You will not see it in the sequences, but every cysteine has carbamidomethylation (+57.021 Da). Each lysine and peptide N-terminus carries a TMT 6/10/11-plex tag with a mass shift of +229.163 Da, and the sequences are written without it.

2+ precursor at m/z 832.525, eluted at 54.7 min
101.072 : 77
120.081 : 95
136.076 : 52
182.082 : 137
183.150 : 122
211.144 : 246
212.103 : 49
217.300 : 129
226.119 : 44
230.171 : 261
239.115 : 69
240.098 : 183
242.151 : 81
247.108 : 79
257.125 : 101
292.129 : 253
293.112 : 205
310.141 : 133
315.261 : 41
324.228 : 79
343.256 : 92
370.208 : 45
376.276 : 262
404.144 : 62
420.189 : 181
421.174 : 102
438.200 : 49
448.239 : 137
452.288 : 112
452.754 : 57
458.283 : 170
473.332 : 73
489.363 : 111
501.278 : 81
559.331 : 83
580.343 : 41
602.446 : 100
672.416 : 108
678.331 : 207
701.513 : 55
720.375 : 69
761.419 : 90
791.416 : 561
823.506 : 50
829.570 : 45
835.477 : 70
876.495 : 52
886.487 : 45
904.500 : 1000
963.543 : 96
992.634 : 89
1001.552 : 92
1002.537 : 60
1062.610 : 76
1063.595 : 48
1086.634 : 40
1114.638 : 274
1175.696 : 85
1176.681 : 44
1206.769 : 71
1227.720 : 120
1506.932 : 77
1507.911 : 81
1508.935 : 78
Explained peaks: 101.072 [immonium Q], 136.076 [immonium Y], 230.171 [intact tag], 315.261 [a1], 343.256 [b1], 376.276 [y1], 458.283 [b2], 489.363 [y2], 559.331 [b3], 602.446 [y3], 672.416 [b4], 701.513 [y4], 829.570 [y5], 835.477 [b5], 963.543 [b6], 992.634 [y6], 1062.610 [b7], 1175.696 [b8], 1206.769 [y8]
Rank 1: LDTIYQVLLK (secure)
PTMs: only the fixed ones
Matched intensity: 25%
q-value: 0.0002
Protein: E3 ubiquitin/ISG15 ligase TRIM25 (Trim25, Q6P7B3)
Location: 273-282
Taxon: Rattus norvegicus
Order taken from the database: none

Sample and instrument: Source organism: Rattus norvegicus. Recorded for this sample: material: adenohypophysis; multiplexed conditions: negative control and GnRH (gonadorelin) treated. The digest was prepared with trypsin. Setup: Q Exactive HF, HCD.